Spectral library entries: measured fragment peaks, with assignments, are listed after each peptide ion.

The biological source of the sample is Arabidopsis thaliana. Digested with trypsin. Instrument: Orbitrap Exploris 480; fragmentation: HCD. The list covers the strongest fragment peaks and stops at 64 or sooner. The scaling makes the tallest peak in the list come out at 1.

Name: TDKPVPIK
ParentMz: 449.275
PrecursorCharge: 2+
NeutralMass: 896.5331
MZ: [129.103, 357.251, 553.372, 147.113, 541.299, 130.087, 681.468, 305.682, 226.119, 341.237, 183.150, 217.083, 211.145, 319.680, 244.130, 189.088, 751.436, 171.077, 770.406, 796.494, 260.198, 197.129, 227.288, 535.363, 456.318, 325.225, 332.724, 442.231, 555.315, 327.168, 523.288, 638.352, 398.750, 723.444, 227.304, 294.182, 407.265, 383.157, 345.178, 169.134, 129.066, 257.156, 468.247, 339.241, 440.269, 175.120, 609.363, 307.214, 427.262, 663.459, 422.277, 537.305, 209.093, 145.098, 258.146, 283.141, 379.272, 424.221, 309.156, 270.145, 120.081, 513.304, 733.425, 130.100]
RelativeIntensity: [1.000, 0.563, 0.403, 0.365, 0.203, 0.203, 0.125, 0.125, 0.106, 0.102, 0.099, 0.085, 0.083, 0.081, 0.077, 0.074, 0.065, 0.063, 0.054, 0.052, 0.052, 0.050, 0.050, 0.046, 0.044, 0.044, 0.043, 0.041, 0.041, 0.040, 0.037, 0.037, 0.037, 0.032, 0.031, 0.031, 0.030, 0.029, 0.029, 0.028, 0.027, 0.026, 0.026, 0.024, 0.021, 0.020, 0.019, 0.019, 0.018, 0.017, 0.015, 0.015, 0.014, 0.014, 0.014, 0.014, 0.013, 0.013, 0.013, 0.012, 0.012, 0.012, 0.012, 0.011]
ion: ["y1-H2O", "y3", "y5", "y1", "b5", "y1-NH3", "y6", null, null, "y6++", "internal PI-CO", "b2", "internal PI", "b6++", "internal DK", "a2", "b7", null, null, "y7", "y2", "internal PV", null, null, "y4", "internal KPV", "y6-NH3++", "b4", null, "b3-H2O", "b5-H2O", "b6", "y7++", "a7", null, "internal PVP", "internal PVPI", null, "b3", "internal PV-CO", null, null, null, "y3-H2O", "parent-H2O++", null, null, null, null, null, "internal KPVP", null, null, null, null, null, null, "b4-H2O", null, null, null, "a5", "b7-H2O", null]
Estimated probability: 99%

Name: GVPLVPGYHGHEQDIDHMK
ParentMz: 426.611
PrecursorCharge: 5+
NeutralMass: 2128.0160
MZ: [129.103, 136.076, 211.145, 183.150, 555.249, 185.165, 157.098, 395.393, 147.113, 395.594, 310.213, 278.154, 530.240, 130.087, 415.212, 377.686, 227.296, 514.238, 416.688, 783.843, 758.348, 511.212, 832.372, 549.245, 416.940, 395.794, 444.214, 625.264, 508.254, 693.796, 1249.520, 328.152, 155.082, 754.364, 649.284, 1021.413, 643.327, 395.995, 213.161, 621.294, 605.271, 195.088, 673.800, 311.149, 580.309, 522.899, 253.094, 449.871, 778.327, 679.799, 201.124, 768.319, 389.669, 412.437, 120.081, 449.536, 403.849, 455.205, 512.227, 464.288, 391.993, 310.837, 453.699, 932.392]
RelativeIntensity: [1.000, 0.453, 0.417, 0.401, 0.354, 0.258, 0.179, 0.179, 0.173, 0.141, 0.139, 0.130, 0.123, 0.122, 0.116, 0.112, 0.109, 0.105, 0.100, 0.090, 0.090, 0.090, 0.089, 0.085, 0.084, 0.082, 0.081, 0.080, 0.077, 0.076, 0.076, 0.068, 0.068, 0.068, 0.068, 0.066, 0.062, 0.062, 0.059, 0.057, 0.056, 0.056, 0.051, 0.050, 0.049, 0.049, 0.049, 0.048, 0.048, 0.048, 0.046, 0.046, 0.045, 0.044, 0.043, 0.043, 0.042, 0.042, 0.041, 0.041, 0.041, 0.040, 0.038, 0.038]
ion: ["a2", "imm(Y)", "internal PL", "internal PL-CO", "y14+++", "internal LV-CO", "b2", "y17^5", "y1", "y17^5 isotope", "internal VPL", "y2", "y4", "y1-NH3", "y3", null, null, null, null, "y13++", "y6", null, "y14++", null, null, "y17^5 2nd isotope", null, null, null, null, null, null, "internal PG", null, "internal PGYHGH", null, "y5", "y17^5 3rd isotope", "internal LV", null, "y10++", "internal HG", "y11++", null, null, "y13+++", "internal DH", "y11+++ isotope", null, null, null, null, null, null, null, "y11+++", "y10+++", "internal PGYH", "y4-H2O", "internal PLVPG", null, null, null, null]
Estimated probability: 99%

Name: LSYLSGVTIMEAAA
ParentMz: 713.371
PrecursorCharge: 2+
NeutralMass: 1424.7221
MZ: [136.076, 227.288, 227.304, 346.178, 261.091, 120.081, 161.093, 803.431, 364.188, 963.490, 916.519, 821.442, 201.124, 145.098, 332.129, 589.304, 901.416, 187.108, 962.479, 327.167, 175.120, 143.082, 215.140, 349.152, 814.878, 1076.559, 785.424, 173.093, 603.316, 564.308, 900.918, 720.397, 459.264, 199.145, 173.129, 202.083, 458.763, 277.154, 477.272, 631.296, 934.532, 1065.570, 122.081, 187.145, 553.336, 233.097, 865.895, 892.406, 170.061, 201.088, 433.209, 245.132, 467.583, 429.864, 834.431, 772.342, 672.345, 1398.152, 733.380, 357.216, 475.226, 129.102, 528.250, 349.555]
RelativeIntensity: [1.000, 0.374, 0.361, 0.265, 0.257, 0.253, 0.246, 0.235, 0.179, 0.176, 0.149, 0.139, 0.136, 0.136, 0.136, 0.133, 0.127, 0.116, 0.115, 0.115, 0.114, 0.110, 0.110, 0.101, 0.100, 0.094, 0.093, 0.092, 0.091, 0.089, 0.088, 0.088, 0.087, 0.084, 0.078, 0.074, 0.073, 0.071, 0.070, 0.068, 0.068, 0.067, 0.066, 0.066, 0.065, 0.065, 0.064, 0.062, 0.061, 0.061, 0.060, 0.059, 0.059, 0.059, 0.059, 0.058, 0.057, 0.056, 0.056, 0.054, 0.053, 0.053, 0.051, 0.049]
ion: ["imm(Y)", null, null, "b3-H2O", null, null, "y2", "b8-H2O", "b3", null, "b9-H2O", "b8", "b2", null, "internal MEA", null, null, null, null, null, null, "y2-H2O", null, null, null, null, null, null, "b6-H2O", "b5", null, "b7", "b4-H2O", null, "a2", null, null, null, "b4", null, "b9", "b10", null, null, null, null, null, null, null, null, null, null, null, null, null, null, null, null, null, "internal LSGV", "internal TIME", null, null, null]
Estimated probability: 99%

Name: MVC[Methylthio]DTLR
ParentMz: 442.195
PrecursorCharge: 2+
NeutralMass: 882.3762
MZ: [653.276, 203.122, 158.100, 752.345, 389.252, 175.119, 231.117, 504.279, 366.080, 762.329, 129.103, 636.250, 271.177, 674.368, 201.124, 185.165, 372.225, 348.069, 158.093, 155.118, 635.266, 656.359, 187.108, 288.204, 609.249, 221.079, 573.302, 265.032, 120.081, 147.113, 187.144, 227.294, 215.140, 345.227, 672.368, 558.288, 487.251, 244.166, 136.076, 461.152, 783.456]
RelativeIntensity: [1.000, 0.896, 0.362, 0.339, 0.254, 0.134, 0.105, 0.087, 0.051, 0.034, 0.034, 0.033, 0.032, 0.029, 0.027, 0.025, 0.025, 0.023, 0.022, 0.022, 0.022, 0.021, 0.019, 0.019, 0.018, 0.016, 0.016, 0.016, 0.015, 0.014, 0.014, 0.014, 0.014, 0.013, 0.013, 0.013, 0.012, 0.012, 0.012, 0.011, 0.011]
ion: ["y5", "a2", null, "y6", "y3", "y1", "b2", "y4", "internal C[Methylthio]DT", null, null, "y5-NH3", "y2-NH3", null, null, null, "y3-NH3", "internal C[Methylthio]DT-H2O", "y1-NH3", null, "y5-H2O", null, null, "y2", null, null, null, "internal C[Methylthio]D", null, null, "internal TL-CO", null, "internal TL", null, null, null, "y4-NH3", null, null, null, null]
Estimated probability: 99%

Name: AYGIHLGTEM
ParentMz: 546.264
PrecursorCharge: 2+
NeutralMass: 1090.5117
MZ: [136.076, 207.114, 150.059, 308.173, 857.421, 133.032, 421.257, 261.091, 687.316, 235.109, 251.151, 542.275, 708.370, 942.471, 795.419, 690.358, 655.360, 813.427, 478.279, 213.088, 579.328, 779.408, 719.145, 924.461, 627.365, 292.130, 839.412, 737.153, 514.279, 290.163, 712.382, 850.238, 892.492, 538.263, 147.113, 561.317, 1020.486, 871.434, 201.088, 129.103, 227.291, 167.082, 173.093, 680.374, 159.092, 584.320, 391.210, 223.156, 393.262, 130.087, 471.237, 231.098, 785.436, 914.477, 143.118, 822.244, 724.384, 742.392, 183.150, 243.134, 120.081, 377.220, 520.253, 175.120]
RelativeIntensity: [1.000, 0.969, 0.568, 0.332, 0.324, 0.187, 0.163, 0.162, 0.151, 0.135, 0.118, 0.113, 0.111, 0.103, 0.103, 0.082, 0.080, 0.078, 0.077, 0.074, 0.073, 0.069, 0.068, 0.066, 0.064, 0.062, 0.060, 0.060, 0.059, 0.057, 0.057, 0.056, 0.052, 0.052, 0.051, 0.047, 0.047, 0.046, 0.046, 0.046, 0.045, 0.045, 0.042, 0.042, 0.041, 0.041, 0.039, 0.038, 0.036, 0.035, 0.034, 0.032, 0.031, 0.031, 0.031, 0.031, 0.029, 0.028, 0.027, 0.027, 0.027, 0.027, 0.027, 0.027]
ion: ["imm(Y)", "a2", "y1", "internal GIH", "y8", null, "internal GIHL", "y2-H2O", "y6", "b2", "internal IH", "b5", null, "b9", "b8-H2O", null, "b6", "b8", null, "internal TE-H2O", null, null, null, "b9-H2O", "a6", "b3", "y8-H2O", null, "a5", null, "b7", null, null, null, null, null, "y9", null, null, null, null, null, null, null, null, null, null, "internal IH-CO", null, null, "internal YGIH", "internal TE", "a8", "a9", null, null, null, null, null, null, null, null, null, null]
Estimated probability: 99%